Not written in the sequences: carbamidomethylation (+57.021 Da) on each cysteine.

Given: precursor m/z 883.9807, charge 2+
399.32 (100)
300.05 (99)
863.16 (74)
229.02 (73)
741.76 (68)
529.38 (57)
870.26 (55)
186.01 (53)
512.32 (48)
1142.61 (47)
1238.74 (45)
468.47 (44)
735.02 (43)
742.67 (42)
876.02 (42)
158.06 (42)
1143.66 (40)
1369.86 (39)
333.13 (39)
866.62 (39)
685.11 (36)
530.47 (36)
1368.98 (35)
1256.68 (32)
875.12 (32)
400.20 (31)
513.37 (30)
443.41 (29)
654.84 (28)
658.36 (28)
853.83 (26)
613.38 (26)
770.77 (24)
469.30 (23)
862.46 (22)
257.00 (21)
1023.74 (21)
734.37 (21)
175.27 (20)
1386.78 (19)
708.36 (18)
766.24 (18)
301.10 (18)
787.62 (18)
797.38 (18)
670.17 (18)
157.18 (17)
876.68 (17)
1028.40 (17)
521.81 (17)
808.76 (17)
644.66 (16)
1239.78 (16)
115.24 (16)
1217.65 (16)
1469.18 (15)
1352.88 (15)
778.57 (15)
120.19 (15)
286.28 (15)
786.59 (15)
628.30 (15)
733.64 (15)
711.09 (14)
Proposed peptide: (+43.01)-NAAVLINNQKEPVGTR
Est. probability: 0.90
Other possibilities: n/a
PTMs: carbamylation on the N-terminus
Molecular formula: C74H127N25O25
Precursor error: +1.9 ppm
Intensity explained: 43%
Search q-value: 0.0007
Protein match: Large ribosomal subunit protein uL14 (rplN, A9W4T0)
Protein positions: 82-97
Fragment matches:
157.18 y1-H2O
158.06 b1
175.27 y1
229.02 b2
300.05 b3
333.13 y3
399.32 b4
400.20 b4 isotope
512.32 b5
529.38 y5
628.30 y11^2+
658.36 y6
685.11 y12^2+
734.37 y13^2+
786.59 y7
875.12 parent-H2O^2+
1028.40 y9
1142.61 y10
1143.66 y10 isotope
1238.74 b11
1239.78 b11 isotope
1368.98 y12

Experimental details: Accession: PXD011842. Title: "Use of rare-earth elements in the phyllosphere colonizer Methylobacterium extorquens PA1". The sample originates from Methylorubrum extorquens PA1. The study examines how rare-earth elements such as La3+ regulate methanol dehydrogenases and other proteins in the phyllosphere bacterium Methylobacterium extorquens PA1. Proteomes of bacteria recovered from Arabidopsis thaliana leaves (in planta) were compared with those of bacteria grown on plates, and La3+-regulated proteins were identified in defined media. Recorded for this sample: strain: PA1; material: bacterial cells. Peptides were produced with trypsin as the protease. Instrument: Orbitrap Fusion, HCD. Low-resolution MS/MS; allow 0.5 m/z on fragment masses.